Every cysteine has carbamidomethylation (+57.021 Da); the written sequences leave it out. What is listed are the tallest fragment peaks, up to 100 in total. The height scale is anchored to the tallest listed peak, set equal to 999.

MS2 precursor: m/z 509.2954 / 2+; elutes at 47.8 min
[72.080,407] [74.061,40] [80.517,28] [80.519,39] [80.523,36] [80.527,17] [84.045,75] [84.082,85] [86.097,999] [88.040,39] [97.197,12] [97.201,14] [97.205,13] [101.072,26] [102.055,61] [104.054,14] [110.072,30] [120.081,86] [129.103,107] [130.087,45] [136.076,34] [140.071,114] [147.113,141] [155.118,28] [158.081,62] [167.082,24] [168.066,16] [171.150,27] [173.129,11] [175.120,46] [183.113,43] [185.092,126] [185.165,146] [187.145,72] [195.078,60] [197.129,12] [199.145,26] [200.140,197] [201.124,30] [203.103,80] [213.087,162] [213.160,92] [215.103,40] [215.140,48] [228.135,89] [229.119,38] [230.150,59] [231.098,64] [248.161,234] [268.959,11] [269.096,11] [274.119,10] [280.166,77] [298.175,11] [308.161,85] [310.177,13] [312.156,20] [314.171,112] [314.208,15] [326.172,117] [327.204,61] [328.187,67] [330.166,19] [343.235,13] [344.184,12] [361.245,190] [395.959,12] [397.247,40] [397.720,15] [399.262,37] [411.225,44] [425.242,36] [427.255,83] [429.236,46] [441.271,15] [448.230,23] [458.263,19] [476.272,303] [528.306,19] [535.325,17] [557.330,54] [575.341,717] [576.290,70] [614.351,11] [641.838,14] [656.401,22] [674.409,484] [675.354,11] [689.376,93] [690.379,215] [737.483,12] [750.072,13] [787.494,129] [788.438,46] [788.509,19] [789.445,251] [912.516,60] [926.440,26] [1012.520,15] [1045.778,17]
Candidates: {"ETLVVDLTK": "very strong, 99%"}
Formula: C45H80N10O16
Calculated mass: 1016.5754 Da
Bonds covered: 7 of 8
Protein: DUF5723 domain-containing protein (FUT82_00655, A0A0B7GU13)
Residues: 89-97
Peak identities:
72.08 immonium V
74.06 immonium T
84.05 immonium E-H2O
84.08 immonium K-NH3
86.10 immonium L/I
88.04 immonium D
102.06 a1
129.10 y1-H2O
130.09 y1-NH3
147.11 y1
171.15 internal VV-CO
185.17 internal LV-CO
187.15 internal TL-CO
197.13 internal TL-H2O
199.15 internal VV
201.12 internal DL-CO
203.10 a2
213.09 b2-H2O
213.16 internal LV
215.10 internal VD
215.14 internal TL
229.12 internal DL
230.15 y2-H2O
231.10 b2
248.16 y2
312.16 internal DLT-H2O
314.17 internal VVD
314.21 internal TLV
326.17 b3-H2O
328.19 internal VDL
330.17 internal DLT
343.24 y3-H2O
344.18 b3
361.25 y3
425.24 b4-H2O
427.26 internal LVVD
429.24 internal VDLT
458.26 y4-H2O
476.27 y4
557.33 y5-H2O
575.34 y5
656.40 y6-H2O
674.41 y6
787.49 y7
Likely also present: NLVIQSWR (2+), giving y1 175.12, b2 228.14, b3 327.20, y3 448.23, y4 576.29, y5 689.38, y6 788.44

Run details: Recorded for this sample: organism: Treponema phagedenis; material: cell pellet. Protein digestion was performed with trypsin. Data acquired on Q Exactive.